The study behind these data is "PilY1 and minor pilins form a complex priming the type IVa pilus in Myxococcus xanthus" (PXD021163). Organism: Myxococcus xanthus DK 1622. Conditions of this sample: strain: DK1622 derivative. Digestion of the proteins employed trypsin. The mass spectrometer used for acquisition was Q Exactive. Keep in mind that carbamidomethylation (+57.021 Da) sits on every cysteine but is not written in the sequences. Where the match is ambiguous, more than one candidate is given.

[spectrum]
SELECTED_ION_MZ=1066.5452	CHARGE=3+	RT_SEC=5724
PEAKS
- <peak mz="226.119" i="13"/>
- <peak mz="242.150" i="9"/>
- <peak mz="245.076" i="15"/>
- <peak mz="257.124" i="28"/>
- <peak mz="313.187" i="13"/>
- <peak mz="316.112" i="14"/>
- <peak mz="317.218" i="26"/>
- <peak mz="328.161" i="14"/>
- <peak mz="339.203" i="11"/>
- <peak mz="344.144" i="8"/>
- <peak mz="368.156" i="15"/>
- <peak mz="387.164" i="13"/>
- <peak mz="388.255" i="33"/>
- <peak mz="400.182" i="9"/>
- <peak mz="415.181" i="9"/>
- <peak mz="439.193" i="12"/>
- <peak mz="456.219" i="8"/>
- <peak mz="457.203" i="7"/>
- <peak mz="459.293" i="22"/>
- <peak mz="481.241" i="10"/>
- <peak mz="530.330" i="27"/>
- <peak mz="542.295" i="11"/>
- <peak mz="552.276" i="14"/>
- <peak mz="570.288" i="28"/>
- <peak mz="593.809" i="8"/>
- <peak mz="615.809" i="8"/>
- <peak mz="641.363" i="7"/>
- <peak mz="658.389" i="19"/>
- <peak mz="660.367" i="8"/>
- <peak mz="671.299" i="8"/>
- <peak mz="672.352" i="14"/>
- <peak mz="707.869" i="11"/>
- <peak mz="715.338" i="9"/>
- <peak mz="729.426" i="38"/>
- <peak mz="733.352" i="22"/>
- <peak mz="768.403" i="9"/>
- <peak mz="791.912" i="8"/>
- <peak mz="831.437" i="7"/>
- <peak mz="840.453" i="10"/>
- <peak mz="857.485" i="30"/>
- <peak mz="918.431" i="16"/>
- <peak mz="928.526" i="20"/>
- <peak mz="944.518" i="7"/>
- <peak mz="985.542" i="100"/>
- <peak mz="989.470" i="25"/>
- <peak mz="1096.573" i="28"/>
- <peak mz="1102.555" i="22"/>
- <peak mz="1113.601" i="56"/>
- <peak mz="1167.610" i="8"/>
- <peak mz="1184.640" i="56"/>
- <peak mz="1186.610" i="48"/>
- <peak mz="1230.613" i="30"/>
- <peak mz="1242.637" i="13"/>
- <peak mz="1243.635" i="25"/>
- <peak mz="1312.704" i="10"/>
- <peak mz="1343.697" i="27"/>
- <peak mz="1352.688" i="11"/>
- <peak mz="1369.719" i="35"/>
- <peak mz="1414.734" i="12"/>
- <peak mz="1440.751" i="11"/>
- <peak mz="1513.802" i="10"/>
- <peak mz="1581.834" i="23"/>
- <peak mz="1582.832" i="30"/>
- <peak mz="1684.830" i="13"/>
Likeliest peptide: AAEGAGLYGQALQIAVDEAGQAQGAQAQAAAVAK
Estimated confidence: 0.99
Close rivals: none
Formula: C136H221N41O48 | Share of listed intensity explained: 76% | Protein match: Conserved domain protein (MXAN_0751, Q1DEA6) | Position in protein: 183-216 | Observed mass: 3196.614 Da
Interpreted peaks: 242.150 (int. LQ) | 245.076 (int. DE) | 257.124 (int. GQA) | 313.187 (int. QAL) | 316.112 (int. DEA) | 317.218 (y(3)) | 328.161 (int. QAQ) | 344.144 (int. VDE) | 388.255 (y(4)) | 400.182 (b(5)) | 415.181 (int. AVDE) | 439.193 (b(6)-18) | 457.203 (b(6)) | 459.293 (y(5)) | 530.330 (y(6)) | 542.295 (a(7)) | 552.276 (b(7)-18) | 570.288 (b(7)) | 641.363 (y(7)-17) | 658.389 (y(7)) | 715.338 (b(8)-18) | 729.426 (y(8)) | 733.352 (b(8)) | 840.453 (y(9)-17) | 857.485 (y(9)) | 918.431 (b(10)) | 928.526 (y(10)) | 985.542 (y(11)) | 989.470 (b(11)) | 1096.573 (y(12)-17) | 1102.555 (b(12)) | 1113.601 (y(12)) | 1167.610 (y(13)-17) | 1184.640 (y(13)) | 1230.613 (b(13)) | 1312.704 (y(14)) | 1343.697 (b(14)) | 1352.688 (y(15)-17) | 1369.719 (y(15)) | 1414.734 (b(15)) | 1440.751 (y(16)) | 1513.802 (b(16)) | 1684.830 (y(18))